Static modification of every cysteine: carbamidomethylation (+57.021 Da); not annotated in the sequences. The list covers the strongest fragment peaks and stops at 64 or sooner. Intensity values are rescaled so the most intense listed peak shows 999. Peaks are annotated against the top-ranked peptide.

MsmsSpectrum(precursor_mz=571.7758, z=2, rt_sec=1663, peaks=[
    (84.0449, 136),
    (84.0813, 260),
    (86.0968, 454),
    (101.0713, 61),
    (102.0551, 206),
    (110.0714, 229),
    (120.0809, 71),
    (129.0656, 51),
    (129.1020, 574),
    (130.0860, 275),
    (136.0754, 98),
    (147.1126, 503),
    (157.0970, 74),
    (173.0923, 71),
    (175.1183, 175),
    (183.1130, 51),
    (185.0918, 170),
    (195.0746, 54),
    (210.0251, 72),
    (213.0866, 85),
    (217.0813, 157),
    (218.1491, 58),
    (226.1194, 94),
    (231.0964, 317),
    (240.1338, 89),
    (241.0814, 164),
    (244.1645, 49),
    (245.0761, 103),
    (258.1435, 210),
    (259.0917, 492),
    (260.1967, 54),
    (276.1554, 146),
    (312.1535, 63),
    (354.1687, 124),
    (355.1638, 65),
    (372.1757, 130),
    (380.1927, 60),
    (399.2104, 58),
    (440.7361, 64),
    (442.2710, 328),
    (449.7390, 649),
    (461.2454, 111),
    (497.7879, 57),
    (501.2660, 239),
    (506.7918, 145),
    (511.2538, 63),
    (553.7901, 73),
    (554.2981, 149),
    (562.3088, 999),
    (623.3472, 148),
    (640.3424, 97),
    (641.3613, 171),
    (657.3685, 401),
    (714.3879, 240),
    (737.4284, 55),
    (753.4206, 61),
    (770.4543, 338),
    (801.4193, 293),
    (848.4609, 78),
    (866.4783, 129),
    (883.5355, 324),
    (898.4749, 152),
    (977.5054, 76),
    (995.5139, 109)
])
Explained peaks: 175.1183 is y1 +R, 461.2454 is y4 +GTQ, 657.3685 is y6 +PV, 714.3879 is y7 +G, 801.4193 is y8 +S, 898.4749 is y9 +P, 449.7390 is y9^2, 245.0761 is b2 +DE, 640.3424 is y6-NH3, 440.7361 is y9-H2O^2, 217.0813 is a2, 240.1338 is int VGT-H2O, 258.1435 is int VGT, 84.0449 is E-H2O immonium, 101.0713 is Q immonium, 102.0551 is E immonium
Leading candidate: DEPSGPVGTQR (high)
Modified residues: none; Mass error: +0.6 ppm; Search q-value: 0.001; Species: Mus musculus; Precursor neutral mass: 1141.537 Da; Cleavage: one end was not made by the enzyme; Order taken from the database: D1-E2, P6-V7, G8-Q10

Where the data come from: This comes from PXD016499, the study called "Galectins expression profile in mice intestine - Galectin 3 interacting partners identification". The origin of the sample is Mus musculus. The study asks whether glycolipid- and galectin-driven (GL-Lect) endocytosis operates in mouse intestinal enterocytes. Galectins in jejunum enterocyte lysates were enriched with lactose beads and identified by MS. His-tagged galectin-3 bound to jejunum (versus PBS alone) was pulled down with Ni-NTA to identify its binding partners. Sample conditions: strain: C57BL/6; material: jejunum enterocytes. Cleavage enzyme: trypsin. Peptide fragmentation: HCD.